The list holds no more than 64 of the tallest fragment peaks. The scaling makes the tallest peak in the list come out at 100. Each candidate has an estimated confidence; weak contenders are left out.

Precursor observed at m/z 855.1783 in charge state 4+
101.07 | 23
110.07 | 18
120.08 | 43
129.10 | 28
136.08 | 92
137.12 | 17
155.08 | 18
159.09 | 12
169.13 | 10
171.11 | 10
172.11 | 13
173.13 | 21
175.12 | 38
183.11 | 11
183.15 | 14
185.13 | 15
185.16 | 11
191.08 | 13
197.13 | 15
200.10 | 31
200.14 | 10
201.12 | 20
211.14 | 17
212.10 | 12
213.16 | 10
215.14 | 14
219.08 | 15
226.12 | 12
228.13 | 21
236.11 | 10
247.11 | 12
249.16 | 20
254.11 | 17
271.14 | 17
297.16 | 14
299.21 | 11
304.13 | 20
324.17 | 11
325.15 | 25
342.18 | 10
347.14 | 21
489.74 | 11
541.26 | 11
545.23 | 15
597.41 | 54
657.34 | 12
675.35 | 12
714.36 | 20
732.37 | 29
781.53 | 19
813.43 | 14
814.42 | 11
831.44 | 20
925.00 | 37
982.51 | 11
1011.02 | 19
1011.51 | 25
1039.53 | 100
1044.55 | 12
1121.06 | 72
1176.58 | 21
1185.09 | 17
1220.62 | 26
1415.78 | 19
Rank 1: QAAAYGLGVM(+15.99)AQYGGDNYRPFC(+57.02)TEALPLLVR (prob. 0.99)
Molecular formula: C152H233N41O45S2 | Backbone bonds with an ion: 17 of 30 | Protein match: Importin-5 (IPO5, O00410) | Position in protein: 923-953
Annotated peaks:
y18++: 1039.53
imm(Y): 136.08
y19++: 1121.06
y5: 597.41
imm(F): 120.08
y1: 175.12
y15++: 925.00
b2: 200.10
b8: 732.37
y21++: 1220.62
b4-NH3: 325.15
a1: 101.07
int(GLG): 228.13
y20-NH3++: 1176.58
int(M(+15.99)AQ): 347.14
int(GVM(+15.99)): 304.13
b9: 831.44
b8-H2O: 714.36
y17++: 1011.02
y12: 1415.78
y7: 781.53
int(LP): 211.14
b3: 271.14
b3-NH3: 254.11
y20++: 1185.09
b6-NH3: 545.23
int(AL): 185.13
int(M(+15.99)A): 219.08
b9-H2O: 813.43
int(LP-CO): 183.15
a2: 172.11
int(M(+15.99)A-CO): 191.08
b7: 675.35
b7-H2O: 657.34
y5++: 299.21
y16++: 982.51
int(LV-CO): 185.16
b4-H2O: 324.17
b4: 342.18
int(GL): 171.11
int(LV): 213.16

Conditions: The specimen is from Homo sapiens. Sample conditions: material: breast tumour tissue (FFPE) spiked with super-SILAC mix. The proteins had been digested by trypsin. Fragmentation: HCD.